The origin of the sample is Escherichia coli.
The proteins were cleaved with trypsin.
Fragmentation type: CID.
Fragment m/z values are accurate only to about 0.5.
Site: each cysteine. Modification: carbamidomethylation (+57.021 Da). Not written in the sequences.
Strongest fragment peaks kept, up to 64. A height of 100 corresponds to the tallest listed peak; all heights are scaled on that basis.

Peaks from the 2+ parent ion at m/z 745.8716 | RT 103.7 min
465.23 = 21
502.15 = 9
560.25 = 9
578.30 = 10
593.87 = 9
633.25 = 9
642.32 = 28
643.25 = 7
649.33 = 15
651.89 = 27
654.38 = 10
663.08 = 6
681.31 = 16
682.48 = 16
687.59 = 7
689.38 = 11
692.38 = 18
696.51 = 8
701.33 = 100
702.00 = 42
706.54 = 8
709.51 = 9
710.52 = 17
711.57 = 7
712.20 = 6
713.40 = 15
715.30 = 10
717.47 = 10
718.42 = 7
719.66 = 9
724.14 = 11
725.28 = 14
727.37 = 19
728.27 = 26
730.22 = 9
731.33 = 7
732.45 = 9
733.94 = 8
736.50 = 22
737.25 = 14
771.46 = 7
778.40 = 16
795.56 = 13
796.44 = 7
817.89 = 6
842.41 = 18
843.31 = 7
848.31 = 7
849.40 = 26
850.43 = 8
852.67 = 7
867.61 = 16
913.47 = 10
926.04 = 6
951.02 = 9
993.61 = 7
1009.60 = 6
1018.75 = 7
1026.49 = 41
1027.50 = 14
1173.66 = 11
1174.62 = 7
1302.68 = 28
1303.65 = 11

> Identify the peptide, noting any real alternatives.
NTSPEIAEAIFEVA (0.99)

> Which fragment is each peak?
m/z 465.23: y4
m/z 578.30: y5
m/z 642.32: b6
m/z 643.25: b6 M+1
m/z 649.33: y6
m/z 713.40: b7
m/z 778.40: y7
m/z 842.41: b8
m/z 843.31: b8 M+1
m/z 849.40: y8
m/z 850.43: y8 M+1
m/z 913.47: b9
m/z 1009.60: b10-NH3
m/z 1026.49: b10
m/z 1027.50: b10 M+1
m/z 1173.66: b11
m/z 1174.62: b11 M+1
m/z 1302.68: b12
m/z 1303.65: b12 M+1